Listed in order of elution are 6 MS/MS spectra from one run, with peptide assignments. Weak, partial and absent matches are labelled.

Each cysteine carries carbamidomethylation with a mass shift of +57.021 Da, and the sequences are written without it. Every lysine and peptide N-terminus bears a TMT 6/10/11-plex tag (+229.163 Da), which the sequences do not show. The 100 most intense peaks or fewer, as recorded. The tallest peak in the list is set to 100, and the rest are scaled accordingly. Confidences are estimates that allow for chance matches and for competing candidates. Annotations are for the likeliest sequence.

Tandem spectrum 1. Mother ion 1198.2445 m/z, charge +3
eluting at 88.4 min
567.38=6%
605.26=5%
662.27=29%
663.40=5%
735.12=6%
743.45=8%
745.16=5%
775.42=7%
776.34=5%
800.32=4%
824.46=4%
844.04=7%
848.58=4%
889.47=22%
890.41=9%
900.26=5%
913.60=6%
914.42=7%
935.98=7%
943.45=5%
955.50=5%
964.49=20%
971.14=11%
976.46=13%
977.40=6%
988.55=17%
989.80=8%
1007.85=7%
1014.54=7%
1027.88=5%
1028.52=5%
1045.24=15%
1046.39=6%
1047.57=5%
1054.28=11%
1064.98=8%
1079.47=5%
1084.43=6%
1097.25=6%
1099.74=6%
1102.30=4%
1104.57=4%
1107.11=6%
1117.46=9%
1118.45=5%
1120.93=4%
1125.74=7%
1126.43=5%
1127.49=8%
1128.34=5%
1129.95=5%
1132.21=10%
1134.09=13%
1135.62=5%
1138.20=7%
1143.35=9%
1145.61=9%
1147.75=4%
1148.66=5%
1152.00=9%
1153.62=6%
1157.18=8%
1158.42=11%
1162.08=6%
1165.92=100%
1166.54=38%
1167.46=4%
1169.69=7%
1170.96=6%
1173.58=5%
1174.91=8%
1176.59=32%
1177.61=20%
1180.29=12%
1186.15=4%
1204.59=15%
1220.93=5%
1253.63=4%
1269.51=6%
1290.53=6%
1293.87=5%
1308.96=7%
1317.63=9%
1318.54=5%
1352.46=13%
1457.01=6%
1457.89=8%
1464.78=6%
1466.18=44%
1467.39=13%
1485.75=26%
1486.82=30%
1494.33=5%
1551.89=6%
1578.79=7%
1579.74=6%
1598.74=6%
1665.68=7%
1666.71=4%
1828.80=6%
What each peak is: 605.26 [y5], 662.27 [y6], 775.42 [y7], 889.47 [y8], 988.55 [y9], 1117.46 [y10], 1204.59 [y11], 1317.63 [y12], 1485.75 [y14], 743.45 [y14^2], 964.49 [y19^2], 1064.98 [y21^2], 1152.00 [y23^2], 976.46 [b6], 1176.59 [b8], 1290.53 [b9], 1464.78 [b11], 1578.79 [b12], 1665.68 [b13], 1054.28 [b18^2], 1352.46 [b24^2], 1466.18 [b26^2], 1494.33 [b27^2], 1045.24 [b18-H2O^2], 663.40 [y6+i], 890.41 [y8+i], 977.40 [b6+i], 1118.45 [y10+i], 1177.61 [b8+i], 1318.54 [y12+i], 1579.74 [b12+i], 1666.71 [b13+i]
Possible sequences:
- SENCQQSINSSNSGPSSLPALSEVNIGNSQTR as its M+1 isotope (fairly high, 90%)
- SENCQQSINSSN[+0.9840]SGPSSLPALSEVNIGNSQTR (very low, 5%)
Source protein: Exophilin-5 (EXPH5, Q8NEV8)
Measured neutral mass: 3591.712 Da (M+1 peak)

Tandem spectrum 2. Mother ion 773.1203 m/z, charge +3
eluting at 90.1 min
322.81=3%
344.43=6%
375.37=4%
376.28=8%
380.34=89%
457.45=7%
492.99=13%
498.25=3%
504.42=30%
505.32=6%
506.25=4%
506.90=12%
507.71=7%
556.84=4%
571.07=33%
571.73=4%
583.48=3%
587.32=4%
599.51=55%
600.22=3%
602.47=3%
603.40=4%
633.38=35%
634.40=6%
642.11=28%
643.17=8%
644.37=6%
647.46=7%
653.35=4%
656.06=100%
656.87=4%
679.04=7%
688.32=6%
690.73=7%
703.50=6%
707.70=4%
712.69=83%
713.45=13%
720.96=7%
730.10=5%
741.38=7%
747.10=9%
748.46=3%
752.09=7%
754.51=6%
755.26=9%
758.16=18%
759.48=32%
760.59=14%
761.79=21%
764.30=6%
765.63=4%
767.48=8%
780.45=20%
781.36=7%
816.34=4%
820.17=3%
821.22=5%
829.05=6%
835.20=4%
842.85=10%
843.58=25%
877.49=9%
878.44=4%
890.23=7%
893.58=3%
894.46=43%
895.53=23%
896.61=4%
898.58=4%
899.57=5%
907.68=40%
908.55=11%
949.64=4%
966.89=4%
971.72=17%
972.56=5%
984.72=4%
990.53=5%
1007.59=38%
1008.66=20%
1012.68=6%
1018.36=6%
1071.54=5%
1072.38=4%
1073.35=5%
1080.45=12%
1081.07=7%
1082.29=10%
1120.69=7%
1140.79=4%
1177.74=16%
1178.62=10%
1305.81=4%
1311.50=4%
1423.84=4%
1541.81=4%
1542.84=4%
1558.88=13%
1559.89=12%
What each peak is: 376.28 [y1], 633.38 [y3], 780.45 [y4], 894.46 [y5], 1007.59 [y6], 1120.69 [y7], 1177.74 [y8], 1305.81 [y9], 653.35 [y9^2], 1558.88 [y12], 759.48 [b3], 380.34 [b3^2], 1012.68 [b6], 506.90 [b6^2], 1140.79 [b7], 571.07 [b7^2], 599.51 [b8^2], 656.06 [b9^2], 1423.84 [b10], 712.69 [b10^2], 842.85 [b12^2], 907.68 [b13^2], 971.72 [b14^2], 877.49 [y5-NH3], 990.53 [y6-NH3], 504.42 [y2 or y6^2], 634.40 [y3+i], 760.59 [b3+i], 781.36 [y4+i], 878.44 [y5-NH3+i], 1008.66 [y6+i], 1178.62 [y8+i], 1559.89 [y12+i]
Possible sequences:
- KGDGPVQGIINFEQK (high, 99%)
Source protein: Superoxide dismutase [Cu-Zn] (SOD1, P00441)
Measured neutral mass: 2316.339 Da
Cleavage: one end was not made by the enzyme

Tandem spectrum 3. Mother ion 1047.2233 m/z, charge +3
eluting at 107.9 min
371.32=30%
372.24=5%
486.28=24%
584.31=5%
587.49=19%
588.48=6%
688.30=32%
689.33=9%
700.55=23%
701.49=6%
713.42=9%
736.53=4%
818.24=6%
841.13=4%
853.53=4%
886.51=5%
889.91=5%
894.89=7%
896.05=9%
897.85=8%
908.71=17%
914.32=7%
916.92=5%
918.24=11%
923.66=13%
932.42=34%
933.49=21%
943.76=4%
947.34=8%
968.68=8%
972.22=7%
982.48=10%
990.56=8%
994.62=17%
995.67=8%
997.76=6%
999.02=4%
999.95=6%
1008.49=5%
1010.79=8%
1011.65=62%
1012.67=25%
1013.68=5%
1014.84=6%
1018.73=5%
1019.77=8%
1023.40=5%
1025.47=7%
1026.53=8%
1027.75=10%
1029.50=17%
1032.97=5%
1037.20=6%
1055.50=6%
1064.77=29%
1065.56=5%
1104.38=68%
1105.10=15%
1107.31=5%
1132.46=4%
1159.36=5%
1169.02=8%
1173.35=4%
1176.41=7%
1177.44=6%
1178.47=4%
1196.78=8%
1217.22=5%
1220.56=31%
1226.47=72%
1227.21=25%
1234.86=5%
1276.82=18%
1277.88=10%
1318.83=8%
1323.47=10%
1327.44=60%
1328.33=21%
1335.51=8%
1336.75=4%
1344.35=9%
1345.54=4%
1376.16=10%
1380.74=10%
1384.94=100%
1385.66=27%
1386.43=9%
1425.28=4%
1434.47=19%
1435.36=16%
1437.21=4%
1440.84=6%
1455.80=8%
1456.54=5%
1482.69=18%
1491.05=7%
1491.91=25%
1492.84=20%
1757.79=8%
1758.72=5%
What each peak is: 371.32 [y3], 486.28 [y4], 688.30 [y6], 932.42 [y8], 1176.41 [y10], 1323.47 [y11], 897.85 [y13^2], 1064.77 [y16^2], 1220.56 [y19^2], 1276.82 [y20^2], 587.49 [b1], 700.55 [b2], 1011.65 [b5], 908.71 [b10^2], 982.48 [b11^2], 1104.38 [b13^2], 1169.02 [b14^2], 1226.47 [b15^2], 1327.44 [b17^2], 1384.94 [b18^2], 923.66 [b18^3], 1434.47 [b19^2], 1482.69 [b20^2], 584.31 [y5-NH3], 914.32 [y8-H2O], 1029.50 [y9-H2O], 1055.50 [y16-H2O^2], 994.62 [b5-NH3], 1440.84 [b9-H2O], 1217.22 [b15-H2O^2], 1425.28 [b19-H2O^2], 372.24 [y3+i], 588.48 [b1+i], 689.33 [y6+i], 701.49 [b2+i], 933.49 [y8+i], 995.67 [b5-NH3+i], 1012.67 [b5+i], 1177.44 [y10+i]
Possible sequences:
- KLPVDSVFNKFEDEDSDDVPR as its M+1 isotope (high, 99%)
Source protein: RNA-binding protein 25 (RBM25, P49756)
Measured neutral mass: 3138.648 Da (M+1 peak)

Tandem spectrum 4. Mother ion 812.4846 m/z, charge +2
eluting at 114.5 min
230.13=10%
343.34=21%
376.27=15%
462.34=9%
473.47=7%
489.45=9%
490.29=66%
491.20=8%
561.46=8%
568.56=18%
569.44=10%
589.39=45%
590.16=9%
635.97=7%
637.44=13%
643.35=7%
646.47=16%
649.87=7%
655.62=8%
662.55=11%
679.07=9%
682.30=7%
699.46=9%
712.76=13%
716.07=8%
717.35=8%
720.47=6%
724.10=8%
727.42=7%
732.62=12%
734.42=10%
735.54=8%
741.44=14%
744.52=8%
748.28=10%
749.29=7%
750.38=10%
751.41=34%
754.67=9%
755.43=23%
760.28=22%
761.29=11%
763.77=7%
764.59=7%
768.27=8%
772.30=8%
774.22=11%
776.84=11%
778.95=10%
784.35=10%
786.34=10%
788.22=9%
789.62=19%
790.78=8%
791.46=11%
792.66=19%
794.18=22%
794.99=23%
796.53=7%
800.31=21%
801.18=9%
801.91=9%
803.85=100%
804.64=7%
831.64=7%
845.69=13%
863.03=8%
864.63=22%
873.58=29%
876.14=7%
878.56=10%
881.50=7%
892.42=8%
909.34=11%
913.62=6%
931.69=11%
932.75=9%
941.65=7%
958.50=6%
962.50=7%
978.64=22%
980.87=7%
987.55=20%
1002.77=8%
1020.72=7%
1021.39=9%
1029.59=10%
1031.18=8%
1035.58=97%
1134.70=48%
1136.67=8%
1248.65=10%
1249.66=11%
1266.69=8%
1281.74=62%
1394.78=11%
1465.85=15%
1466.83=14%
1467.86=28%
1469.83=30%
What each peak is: 376.27 [y1], 637.44 [y3], 751.41 [y4], 864.63 [y5], 978.64 [y6], 1035.58 [y7], 1134.70 [y8], 1281.74 [y9], 343.34 [b1], 589.39 [b3], 646.47 [b4], 873.58 [b6], 987.55 [b7], 1248.65 [b9], 734.42 [y4-NH3], 462.34 [a2], 561.46 [a3], 490.29 [y2 or b2], 803.85 [prec-H2O^2]
Possible sequences:
- LFVGNLNFNK (high, 99%)
Source protein: Nucleolin (NCL, P19338)
Measured neutral mass: 1622.955 Da
Cleavage: one end was not made by the enzyme

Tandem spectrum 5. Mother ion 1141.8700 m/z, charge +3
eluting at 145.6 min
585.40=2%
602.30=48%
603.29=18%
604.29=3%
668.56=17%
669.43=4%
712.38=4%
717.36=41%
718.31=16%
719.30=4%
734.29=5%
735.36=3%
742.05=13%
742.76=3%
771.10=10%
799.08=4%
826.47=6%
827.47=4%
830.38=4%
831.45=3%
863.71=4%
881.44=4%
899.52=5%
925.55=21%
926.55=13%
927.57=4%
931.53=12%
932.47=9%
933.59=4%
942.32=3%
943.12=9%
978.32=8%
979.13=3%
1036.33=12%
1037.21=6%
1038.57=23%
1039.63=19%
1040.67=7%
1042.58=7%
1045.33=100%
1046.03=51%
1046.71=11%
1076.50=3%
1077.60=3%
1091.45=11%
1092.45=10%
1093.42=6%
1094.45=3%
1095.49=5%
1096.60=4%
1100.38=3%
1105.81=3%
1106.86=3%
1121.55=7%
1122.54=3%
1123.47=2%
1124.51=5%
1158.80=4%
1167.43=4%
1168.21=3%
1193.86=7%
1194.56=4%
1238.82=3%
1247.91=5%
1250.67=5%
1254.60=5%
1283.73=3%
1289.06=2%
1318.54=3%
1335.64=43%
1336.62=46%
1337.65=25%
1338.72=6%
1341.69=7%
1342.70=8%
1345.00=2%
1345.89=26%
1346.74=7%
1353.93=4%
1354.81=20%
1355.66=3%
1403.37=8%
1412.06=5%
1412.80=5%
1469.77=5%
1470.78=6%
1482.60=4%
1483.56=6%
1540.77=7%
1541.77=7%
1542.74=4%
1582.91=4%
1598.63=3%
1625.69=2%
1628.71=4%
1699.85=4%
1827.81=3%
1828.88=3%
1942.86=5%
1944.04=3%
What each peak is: 602.30 [y5], 717.36 [y6], 830.38 [y7], 931.53 [y8], 1091.45 [y9], 1335.64 [y11], 668.56 [y11^2], 742.05 [y12^2], 978.32 [y17^2], 712.38 [b4], 826.47 [b5], 925.55 [b6], 1038.57 [b7], 1341.69 [b10], 1469.77 [b11], 1540.77 [b12], 771.10 [b12^2], 1045.33 [b17^2], 1036.33 [b17-H2O^2], 603.29 [y5+i], 718.31 [y6+i], 827.47 [b5+i], 926.55 [b6+i], 932.47 [y8+i], 1541.77 [b12+i]
Possible sequences:
- STFFNVLTN[+0.9840]SQASAENFPFCTIDPNESR (medium, 75%)
- STFFN[+0.9840]VLTNSQASAENFPFCTIDPNESR (very low, 20%)
Source protein: Obg-like ATPase 1 (OLA1, Q9NTK5)
Measured neutral mass: 3422.588 Da

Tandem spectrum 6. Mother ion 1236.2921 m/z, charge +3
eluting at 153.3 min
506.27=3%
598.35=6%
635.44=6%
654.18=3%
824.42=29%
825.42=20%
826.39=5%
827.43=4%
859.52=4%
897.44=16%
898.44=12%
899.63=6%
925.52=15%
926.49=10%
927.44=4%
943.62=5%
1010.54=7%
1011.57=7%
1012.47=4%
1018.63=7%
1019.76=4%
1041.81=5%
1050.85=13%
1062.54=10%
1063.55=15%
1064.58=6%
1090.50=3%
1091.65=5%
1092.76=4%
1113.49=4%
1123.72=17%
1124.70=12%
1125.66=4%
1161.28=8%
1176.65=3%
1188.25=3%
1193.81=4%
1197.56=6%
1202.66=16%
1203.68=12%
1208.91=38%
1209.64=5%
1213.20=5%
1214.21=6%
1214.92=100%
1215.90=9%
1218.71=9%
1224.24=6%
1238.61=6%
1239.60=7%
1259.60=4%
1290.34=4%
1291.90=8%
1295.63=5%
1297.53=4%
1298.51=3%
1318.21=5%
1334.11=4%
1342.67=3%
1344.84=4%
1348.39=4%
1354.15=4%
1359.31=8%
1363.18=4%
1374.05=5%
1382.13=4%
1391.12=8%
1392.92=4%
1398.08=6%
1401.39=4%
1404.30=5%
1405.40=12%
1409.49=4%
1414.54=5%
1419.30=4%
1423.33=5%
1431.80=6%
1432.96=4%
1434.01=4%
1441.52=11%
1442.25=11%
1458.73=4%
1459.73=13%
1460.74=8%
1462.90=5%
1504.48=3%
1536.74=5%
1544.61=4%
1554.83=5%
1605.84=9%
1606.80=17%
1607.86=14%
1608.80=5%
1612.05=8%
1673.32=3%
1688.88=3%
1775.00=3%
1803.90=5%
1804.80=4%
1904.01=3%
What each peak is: 598.35 [y5], 824.42 [y7], 925.52 [y8], 1062.54 [y9], 1404.30 [y24^2], 506.27 [b2], 635.44 [b3], 897.44 [b5], 1010.54 [b6], 1238.61 [b8], 1295.63 [b9], 1458.73 [b10], 1605.84 [b11], 1803.90 [b13], 1090.50 [b16^2], 1123.72 [y19^2 or b7], 825.42 [y7+i], 898.44 [b5+i], 926.49 [y8+i], 1804.80 [b13+i]
Possible sequences:
- LYEFDLIDGYFPTVNYTTM[+15.9949]IHTPENPVIR as its M+3 isotope (fairly high, 85%)
- LYEFDLIDGYFPTVNYTTM[+15.9949]IHTPEN[+0.9840]PVIR as its M+2 isotope (very low, 5%)
Source protein: Lanosterol 14-alpha demethylase (CYP51A1, Q16850)
Measured neutral mass: 3705.854 Da (M+3 peak)

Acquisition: Biological source: Homo sapiens. The sample: fraction: 17. Proteins were digested with trypsin. Mass spectrometer Orbitrap Fusion Lumos, fragmentation CID. Fragment m/z values are accurate only to about 0.5.